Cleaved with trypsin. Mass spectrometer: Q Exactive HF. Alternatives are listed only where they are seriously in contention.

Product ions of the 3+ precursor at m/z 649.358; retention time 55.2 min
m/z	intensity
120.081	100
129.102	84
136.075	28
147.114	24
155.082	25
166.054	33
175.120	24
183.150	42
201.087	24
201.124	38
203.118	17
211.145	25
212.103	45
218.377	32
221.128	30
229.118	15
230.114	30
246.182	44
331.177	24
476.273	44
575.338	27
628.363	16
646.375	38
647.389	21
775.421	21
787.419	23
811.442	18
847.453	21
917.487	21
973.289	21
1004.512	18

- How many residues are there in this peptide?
  19 residues.

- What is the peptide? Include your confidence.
  GATFPIKNISAAEAVTEVK [firm]

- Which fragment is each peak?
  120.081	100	F immonium
129.102	84	y1-18
136.075	28	unassigned
147.114	24	y1
155.082	25	unassigned
166.054	33	unassigned
175.120	24	unassigned
183.150	42	int PI-28
201.087	24	int AE
201.124	38	int IS
203.118	17	unassigned
211.145	25	int PI
212.103	45	b3-18
218.377	32	unassigned
221.128	30	unassigned
229.118	15	int EV
230.114	30	b3
246.182	44	y2
331.177	24	unassigned
476.273	44	y4
575.338	27	y5
628.363	16	y6-18
646.375	38	y6
647.389	21	unassigned
775.421	21	y7
787.419	23	unassigned
811.442	18	b8-18
847.453	21	unassigned
917.487	21	y9
973.289	21	unassigned
1004.512	18	y10

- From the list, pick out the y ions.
  y1, y2, y4, y5, y6, y7, y9 and y10.